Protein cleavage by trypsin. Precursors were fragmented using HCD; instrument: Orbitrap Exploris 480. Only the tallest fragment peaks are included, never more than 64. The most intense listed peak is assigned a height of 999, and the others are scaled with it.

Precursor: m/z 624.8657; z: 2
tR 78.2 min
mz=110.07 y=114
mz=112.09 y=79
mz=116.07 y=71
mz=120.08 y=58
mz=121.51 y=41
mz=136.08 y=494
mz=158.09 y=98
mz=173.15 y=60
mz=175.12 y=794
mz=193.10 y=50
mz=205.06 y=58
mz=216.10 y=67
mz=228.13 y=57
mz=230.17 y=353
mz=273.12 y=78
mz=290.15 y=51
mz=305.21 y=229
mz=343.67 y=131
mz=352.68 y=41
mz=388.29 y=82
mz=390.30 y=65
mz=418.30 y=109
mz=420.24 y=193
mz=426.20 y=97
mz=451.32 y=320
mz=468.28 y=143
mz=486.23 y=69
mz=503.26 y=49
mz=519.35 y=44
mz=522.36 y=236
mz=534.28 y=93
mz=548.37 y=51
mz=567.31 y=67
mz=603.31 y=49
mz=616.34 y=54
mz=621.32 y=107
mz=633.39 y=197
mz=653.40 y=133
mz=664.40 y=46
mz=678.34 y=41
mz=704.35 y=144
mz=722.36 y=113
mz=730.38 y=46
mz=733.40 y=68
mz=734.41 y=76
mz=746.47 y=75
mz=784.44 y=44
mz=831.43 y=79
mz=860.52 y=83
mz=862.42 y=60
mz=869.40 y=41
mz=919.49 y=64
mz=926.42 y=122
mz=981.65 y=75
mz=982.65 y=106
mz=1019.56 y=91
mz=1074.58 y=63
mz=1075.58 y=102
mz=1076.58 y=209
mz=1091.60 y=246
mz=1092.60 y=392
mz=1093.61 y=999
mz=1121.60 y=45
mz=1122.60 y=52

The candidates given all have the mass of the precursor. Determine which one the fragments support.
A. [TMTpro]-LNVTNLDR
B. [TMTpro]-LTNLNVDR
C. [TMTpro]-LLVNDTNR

B
A count of matched b and y ions gives 4 for A, 11 for B and 3 for C.

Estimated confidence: firm, 99%
Peak annotations: R-NH3 immonium at 112.09, y(1)-NH3 at 158.09, y(1) at 175.12, y(2)-NH3 at 273.12, y(2) at 290.15, tag ion at 305.21, a(1) at 390.30, b(1) at 418.30, y(4)-NH3 at 486.23, y(4) at 503.26, b(2) at 519.35, y(5) at 616.34, b(3) at 633.39, y(6) at 730.38, b(4) at 746.47, y(7) at 831.43, b(5) at 860.52